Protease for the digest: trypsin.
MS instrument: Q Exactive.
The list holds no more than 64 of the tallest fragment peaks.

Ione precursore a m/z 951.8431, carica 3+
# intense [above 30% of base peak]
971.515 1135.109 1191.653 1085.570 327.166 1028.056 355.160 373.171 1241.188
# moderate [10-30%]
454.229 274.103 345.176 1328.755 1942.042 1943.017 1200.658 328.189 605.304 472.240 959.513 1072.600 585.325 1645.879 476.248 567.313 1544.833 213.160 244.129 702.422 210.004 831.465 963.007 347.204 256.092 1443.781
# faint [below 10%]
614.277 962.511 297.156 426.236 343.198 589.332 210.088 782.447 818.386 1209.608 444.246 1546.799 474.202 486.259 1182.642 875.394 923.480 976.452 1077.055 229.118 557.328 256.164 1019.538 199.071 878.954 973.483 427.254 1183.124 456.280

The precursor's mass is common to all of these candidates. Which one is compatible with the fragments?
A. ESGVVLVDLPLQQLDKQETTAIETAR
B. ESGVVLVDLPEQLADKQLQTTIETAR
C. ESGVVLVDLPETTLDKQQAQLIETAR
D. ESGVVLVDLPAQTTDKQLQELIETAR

Select D (ESGVVLVDLPAQTTDKQLQELIETAR). b and y ions with a match: 14 for A, 14 for B, 15 for C and 23 for D.

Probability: 0.99
Peak assignments: 971.52: y17++, 1135.11: y20++, 1191.65: y21++, 1085.57: y19++, 1028.06: y18++, 355.16: b4-H2O, 373.17: b4, 1241.19: y22++, 454.23: b5-H2O, 274.10: b3, 345.18: a4, 1328.76: y11, 1942.04: y17, 1200.66: y10, 328.19: internal LVD, 472.24: b5, 959.51: y8, 1072.60: y9, 585.33: b6, 1645.88: y14, 476.25: y4, 567.31: b6-H2O, 1544.83: y13, 213.16: internal VL, 244.13: internal DK, 702.42: y6, 831.47: y7, 963.01: y17-NH3++, 347.20: y3, 256.09: b3-H2O, 1443.78: y12, 614.28: internal PAQTTD, 962.51: y17-H2O++, 297.16: internal PAQ, 343.20: y6-NH3++, 589.33: y5, 444.25: a5, 1182.64: y10-H2O, 1077.06: y19-NH3++, 229.12: internal DL, 557.33: a6, 256.16: internal GVV, 1019.54: y18-NH3++, 199.07: b2-H2O, 878.95: y15-NH3++, 427.25: internal VLVD, 1183.12: y21-NH3++